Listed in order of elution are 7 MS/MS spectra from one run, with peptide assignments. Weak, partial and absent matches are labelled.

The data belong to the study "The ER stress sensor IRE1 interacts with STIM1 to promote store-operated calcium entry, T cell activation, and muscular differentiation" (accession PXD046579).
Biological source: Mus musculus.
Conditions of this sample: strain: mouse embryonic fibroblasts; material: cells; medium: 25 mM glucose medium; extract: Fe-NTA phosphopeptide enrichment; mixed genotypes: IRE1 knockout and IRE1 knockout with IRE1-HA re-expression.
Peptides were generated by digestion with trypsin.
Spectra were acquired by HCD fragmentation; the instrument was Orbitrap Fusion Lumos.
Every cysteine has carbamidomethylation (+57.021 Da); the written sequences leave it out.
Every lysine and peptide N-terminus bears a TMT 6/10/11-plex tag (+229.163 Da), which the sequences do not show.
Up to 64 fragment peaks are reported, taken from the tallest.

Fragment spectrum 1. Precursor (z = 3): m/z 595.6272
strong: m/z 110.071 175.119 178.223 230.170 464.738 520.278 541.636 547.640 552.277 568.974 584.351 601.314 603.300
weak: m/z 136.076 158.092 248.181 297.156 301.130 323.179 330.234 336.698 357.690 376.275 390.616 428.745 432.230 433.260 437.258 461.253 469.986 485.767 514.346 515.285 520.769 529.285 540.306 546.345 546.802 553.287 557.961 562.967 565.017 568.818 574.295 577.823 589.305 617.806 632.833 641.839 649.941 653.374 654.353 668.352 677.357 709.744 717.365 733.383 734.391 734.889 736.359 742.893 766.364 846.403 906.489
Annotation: {"y1": 175.119, "y5": 584.351, "y10^2": 589.305, "b3": 461.253, "y1-NH3": 158.092, "y6-H3PO4": 653.374, "y10-H3PO4^2": 540.306, "b5-CH4SO": 601.314, "b9-H3PO4^2": 552.277, "a3": 433.260, "parent-H3PO4^3": 562.967, "parent-CH4SO^3": 574.295, "intact tag": 230.170}
Candidates, best first:
1) GSSM(ox)GVRNS(ph)PQALR, probable, 90%
Elemental formula: C66[13C]4H123N23[15N]O26PS
Share of listed intensity explained: 23%

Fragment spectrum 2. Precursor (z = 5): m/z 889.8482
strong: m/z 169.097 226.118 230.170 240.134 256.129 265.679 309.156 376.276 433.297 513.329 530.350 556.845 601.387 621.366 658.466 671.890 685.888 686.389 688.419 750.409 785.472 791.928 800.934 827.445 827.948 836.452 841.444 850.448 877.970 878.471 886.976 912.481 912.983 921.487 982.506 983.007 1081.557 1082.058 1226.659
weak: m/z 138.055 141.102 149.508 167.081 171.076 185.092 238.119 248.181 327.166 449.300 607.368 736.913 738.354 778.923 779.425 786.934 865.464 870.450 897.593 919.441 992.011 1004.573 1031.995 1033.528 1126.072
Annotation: {"y1": 376.276, "y2": 433.297, "y3": 530.350, "y3^2": 265.679, "y4": 601.387, "y5": 688.419, "y6": 785.472, "y10": 1226.659, "b2": 658.466, "b5": 897.593, "b5^2": 449.300, "b6^2": 513.329, "b7^2": 556.845, "b8^2": 621.366, "b9^2": 685.888, "b10^2": 750.409, "b11^2": 800.934, "b12^2": 836.452, "b13^2": 886.976, "y17-H3PO4^2": 982.506, "y19-H3PO4^2": 1081.557, "b11-H2O^2": 791.928, "b12-H2O^2": 827.445, "b13-H2O^2": 877.970, "b14-H2O^2": 921.487, "internal PA-CO": 141.102, "internal SP-H2O": 167.081, "internal PA": 169.097, "internal SP": 185.092, "internal PQ": 226.118, "internal SPA-H2O": 238.119, "internal PAA": 240.134, "internal SPA": 256.129, "internal TPQ-H2O": 309.156, "internal TPQ": 327.166, "intact tag": 230.170, "b9^2 iso1": 686.389, "b12-H2O^2 iso1": 827.948, "b13-H2O^2 iso1": 878.471, "y17-H3PO4^2 iso1": 983.007, "y19-H3PO4^2 iso1": 1082.058}
Candidates, best first:
1) AKPAAQSEEETATSPAASPTPQSAERS(ph)PSQEPSAPGK, favoured, 65%
2) AKPAAQSEEETATSPAASPTPQS(ph)AERSPSQEPSAPGK, outside chance, 15%
3) AKPAAQSEEETATS(ph)PAASPTPQSAERSPSQEPSAPGK, outside chance, 10%

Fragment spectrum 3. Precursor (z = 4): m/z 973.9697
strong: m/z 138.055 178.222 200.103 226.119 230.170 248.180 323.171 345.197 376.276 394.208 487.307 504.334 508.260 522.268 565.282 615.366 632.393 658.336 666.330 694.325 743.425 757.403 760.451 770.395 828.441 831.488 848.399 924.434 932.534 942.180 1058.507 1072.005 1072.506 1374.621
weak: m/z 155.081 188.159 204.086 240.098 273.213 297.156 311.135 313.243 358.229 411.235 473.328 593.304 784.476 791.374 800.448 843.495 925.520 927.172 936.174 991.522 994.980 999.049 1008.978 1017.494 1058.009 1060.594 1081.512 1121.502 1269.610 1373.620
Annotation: {"y1": 376.276, "y2": 504.334, "y3": 632.393, "y4": 760.451, "y5": 831.488, "y6": 932.534, "y7": 1060.594, "b1": 345.197, "b2": 508.260, "b3": 565.282, "b4": 694.325, "b5": 791.374, "b6": 848.399, "y2-NH3": 487.307, "y3-NH3": 615.366, "y4-NH3": 743.425, "b13-H3PO4": 1373.620, "b20-H3PO4^2": 1072.005, "a4": 666.330, "internal PAQ": 297.156, "internal QPP": 323.171, "internal PAQP": 394.208, "internal PPQAQ": 522.268, "internal PPQAQA": 593.304, "intact tag": 230.170, "b20-H3PO4^2 iso1": 1072.506, "b13-H3PO4 iso1": 1374.621}
Candidates, best first:
1) DYGEPGPSSGAGS(ph)PYGRPAQPPQAQAQTAQQQK, uncertain, 50%
2) DYGEPGPS(ph)SGAGSPYGRPAQPPQAQAQTAQQQK, outside chance, 20%
3) DYGEPGPSS(ph)GAGSPYGRPAQPPQAQAQTAQQQK, outside chance, 20%

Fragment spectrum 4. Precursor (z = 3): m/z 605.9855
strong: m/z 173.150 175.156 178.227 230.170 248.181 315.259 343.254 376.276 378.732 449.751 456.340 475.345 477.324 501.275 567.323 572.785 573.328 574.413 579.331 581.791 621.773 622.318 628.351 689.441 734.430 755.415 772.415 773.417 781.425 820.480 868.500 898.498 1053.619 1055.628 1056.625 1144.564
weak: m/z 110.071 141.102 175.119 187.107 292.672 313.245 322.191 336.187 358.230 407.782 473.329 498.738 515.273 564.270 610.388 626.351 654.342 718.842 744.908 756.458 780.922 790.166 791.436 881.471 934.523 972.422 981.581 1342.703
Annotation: {"y1": 376.276, "y2": 475.345, "y3": 574.413, "y4": 689.441, "y5": 820.480, "y6": 934.523, "b6^2": 498.738, "b8^2": 621.773, "b3-H3PO4^2": 292.672, "b4-H3PO4^2": 336.187, "b6-H3PO4": 898.498, "b6-H3PO4^2": 449.751, "b7-H3PO4^2": 515.273, "b8-H3PO4": 1144.564, "b8-H3PO4^2": 572.785, "b9-H3PO4^2": 622.318, "b10-H3PO4": 1342.703, "parent-H3PO4^3": 573.328, "intact tag": 230.170}
Candidates, best first:
1) S(ph)RESLNMDVVK, probable, 90%
2) SRES(ph)LNMDVVK, outside chance, 10%
Elemental formula: C68[13C]8H133N18[15N]2O26PS
Share of listed intensity explained: 54%

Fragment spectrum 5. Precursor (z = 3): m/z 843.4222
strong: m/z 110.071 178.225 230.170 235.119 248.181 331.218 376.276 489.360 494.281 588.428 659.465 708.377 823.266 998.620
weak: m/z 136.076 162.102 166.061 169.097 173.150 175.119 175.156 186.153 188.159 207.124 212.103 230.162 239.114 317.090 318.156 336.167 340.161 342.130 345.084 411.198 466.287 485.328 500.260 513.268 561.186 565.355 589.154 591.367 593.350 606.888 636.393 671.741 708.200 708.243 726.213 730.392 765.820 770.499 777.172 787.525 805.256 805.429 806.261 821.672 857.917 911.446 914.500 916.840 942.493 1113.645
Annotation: {"y1": 376.276, "y2": 489.360, "y3": 588.428, "y4": 659.465, "y5": 787.525, "y7": 998.620, "y8": 1113.645, "b1": 331.218, "b2": 494.281, "b3": 593.350, "b4": 708.377, "b5": 805.429, "b6": 942.493, "b10^2": 765.820, "y5-NH3": 770.499, "b7-H3PO4^2": 513.268, "a2": 466.287, "a3": 565.355, "internal PH-CO": 207.124, "internal PN": 212.103, "internal PH": 235.119, "internal T(ph)Y-CO": 317.090, "internal PNQ": 340.161, "internal EDP": 342.130, "internal T(ph)Y": 345.084, "internal PNQA": 411.198, "internal T(ph)YED": 589.154, "internal PHT(ph)YE": 708.243, "internal PHT(ph)YED": 823.266, "imm. H": 110.071, "imm. Y": 136.076, "intact tag": 230.170}
Candidates, best first:
1) TYVDPHT(ph)YEDPNQAVLK, favoured, 75%
2) TYVDPHTY(ph)EDPNQAVLK, outside chance, 25%

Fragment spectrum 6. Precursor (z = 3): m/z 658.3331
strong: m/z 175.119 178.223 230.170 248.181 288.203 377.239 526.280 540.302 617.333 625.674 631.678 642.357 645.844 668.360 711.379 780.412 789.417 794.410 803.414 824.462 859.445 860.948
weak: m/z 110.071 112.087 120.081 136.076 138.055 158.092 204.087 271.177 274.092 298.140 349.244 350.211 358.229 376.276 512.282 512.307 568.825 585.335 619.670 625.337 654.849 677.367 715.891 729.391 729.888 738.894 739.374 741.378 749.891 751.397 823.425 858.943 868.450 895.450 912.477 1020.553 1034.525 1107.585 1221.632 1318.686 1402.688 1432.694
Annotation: {"y1": 175.119, "y2": 288.203, "y5": 585.335, "y6": 642.357, "b1": 377.239, "b2": 540.302, "b4": 751.397, "b6": 895.450, "b7^2": 526.280, "y1-NH3": 158.092, "y2-NH3": 271.177, "y7-H3PO4": 711.379, "y8-H3PO4": 824.462, "y13-H3PO4^2": 668.360, "y14-H3PO4^2": 749.891, "b7-NH3": 1034.525, "b9-H3PO4^2": 617.333, "b10-H3PO4^2": 645.844, "b12-H3PO4^2": 729.888, "b13-H3PO4^2": 794.410, "a1": 349.244, "a2": 512.307, "parent-H3PO4^3": 625.674, "internal PAE": 298.140, "internal PNSGRL": 625.337, "imm. R-NH3": 112.087, "imm. F": 120.081, "imm. Y": 136.076, "intact tag": 230.170}
Candidates, best first:
1) FYPNSGRLS(ph)GPAELR, secure, 99%
Elemental formula: C82[13C]4H135N23[15N]O27P
Share of listed intensity explained: 61%

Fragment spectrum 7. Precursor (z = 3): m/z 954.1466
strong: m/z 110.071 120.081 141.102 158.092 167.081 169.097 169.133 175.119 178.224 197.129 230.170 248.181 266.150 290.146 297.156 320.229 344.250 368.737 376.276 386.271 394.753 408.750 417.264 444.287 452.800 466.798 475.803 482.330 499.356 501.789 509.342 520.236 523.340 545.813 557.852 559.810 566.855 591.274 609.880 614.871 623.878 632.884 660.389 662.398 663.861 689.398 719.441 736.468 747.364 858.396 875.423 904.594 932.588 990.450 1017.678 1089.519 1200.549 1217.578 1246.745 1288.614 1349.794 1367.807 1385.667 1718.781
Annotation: {"y1": 175.119, "y2": 290.146, "y4": 520.236, "y5": 591.274, "y7": 747.364, "y8": 875.423, "y9": 990.450, "y10": 1089.519, "y11": 1217.578, "y12": 1288.614, "y13": 1385.667, "b1": 386.271, "b2": 499.356, "y1-NH3": 158.092, "y8-NH3": 858.396, "y11-NH3": 1200.549, "b2-NH3": 482.330, "b5-H3PO4": 736.468, "b5-H3PO4^2": 368.737, "b6-H3PO4^2": 417.264, "b7-H3PO4": 932.588, "b7-H3PO4^2": 466.798, "b8-H3PO4^2": 523.340, "b9-H3PO4^2": 566.855, "b10-H3PO4": 1246.745, "b10-H3PO4^2": 623.878, "b10-H2O^2": 663.861, "b11-H3PO4^2": 689.398, "internal PA-CO": 141.102, "internal PA": 169.097, "internal PV-CO": 169.133, "internal PV": 197.129, "internal PAQ": 297.156, "intact tag": 230.170}
Candidates, best first:
1) RLPAS(ph)PVISNMPAQVDQGVATEDR, secure, 99%
Elemental formula: C115[13C]4H200N34[15N]O42PS
Share of listed intensity explained: 63%